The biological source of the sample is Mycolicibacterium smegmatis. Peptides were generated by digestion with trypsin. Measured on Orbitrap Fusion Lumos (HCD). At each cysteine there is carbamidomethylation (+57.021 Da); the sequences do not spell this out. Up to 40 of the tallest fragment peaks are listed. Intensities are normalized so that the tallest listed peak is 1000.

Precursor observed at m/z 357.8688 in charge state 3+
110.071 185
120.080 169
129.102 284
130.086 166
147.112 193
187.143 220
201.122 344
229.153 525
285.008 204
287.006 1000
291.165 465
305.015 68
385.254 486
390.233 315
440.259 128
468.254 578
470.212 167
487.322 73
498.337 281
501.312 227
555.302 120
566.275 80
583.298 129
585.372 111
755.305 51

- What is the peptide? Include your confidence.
  AGHFGLVVGSK
Confidence in the match: near certain, 99%
Other possibilities: none found

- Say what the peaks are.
  110.071 imm. H, 120.080 imm. F, 129.102 y1-H2O+, 130.086 y1-NH3+, 147.112 y1+, 291.165 y3+, 390.233 y4+, 470.212 b5+, 555.302 a6+, 583.298 b6+

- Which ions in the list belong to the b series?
  b5 and b6.

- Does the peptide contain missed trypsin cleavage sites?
  No, none.